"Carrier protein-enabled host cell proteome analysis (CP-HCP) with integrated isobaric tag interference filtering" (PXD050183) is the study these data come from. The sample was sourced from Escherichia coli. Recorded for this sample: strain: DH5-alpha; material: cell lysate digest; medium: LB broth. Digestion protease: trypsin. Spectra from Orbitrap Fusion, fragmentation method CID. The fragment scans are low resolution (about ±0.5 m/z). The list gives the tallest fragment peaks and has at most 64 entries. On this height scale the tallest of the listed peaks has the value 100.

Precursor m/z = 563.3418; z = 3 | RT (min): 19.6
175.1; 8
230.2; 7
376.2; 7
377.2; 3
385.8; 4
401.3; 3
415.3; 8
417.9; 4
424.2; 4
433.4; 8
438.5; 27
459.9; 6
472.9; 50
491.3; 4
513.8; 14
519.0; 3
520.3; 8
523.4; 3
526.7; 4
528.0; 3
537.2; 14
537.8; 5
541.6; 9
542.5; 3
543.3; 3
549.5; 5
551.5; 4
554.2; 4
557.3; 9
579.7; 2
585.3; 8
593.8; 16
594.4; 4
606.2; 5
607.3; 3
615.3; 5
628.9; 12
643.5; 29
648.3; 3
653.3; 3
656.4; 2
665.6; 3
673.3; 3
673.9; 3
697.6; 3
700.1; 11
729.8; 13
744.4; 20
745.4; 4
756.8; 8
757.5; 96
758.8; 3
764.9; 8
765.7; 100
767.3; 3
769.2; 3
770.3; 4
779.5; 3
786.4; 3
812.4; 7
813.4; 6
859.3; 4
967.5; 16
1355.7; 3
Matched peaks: 175.1 -> y1, 615.3 -> y5, 744.4 -> y6, 859.3 -> y7, 673.3 -> y9++, 415.3 -> b3++, 472.9 -> b4++, 537.2 -> b5++, 593.8 -> b6++, 643.5 -> b7++, 700.1 -> b8++, 757.5 -> b9++, 557.3 -> precursor-H2O+++, 745.4 -> y6 isotope
Best candidate: [+229.1629]-LK[+229.1629]EDEIVIDR [0.99]
Calculated monoisotopic mass: 1686.9922 Da
Error: +6.7 ppm
Intensity explained: 42%
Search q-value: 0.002
Source protein: Phosphoenolpyruvate-protein phosphotransferase (ptsI, P08839)
Location: 19-28
Observed mass: 1687.004 Da
Cleavage: one end was not made by the enzyme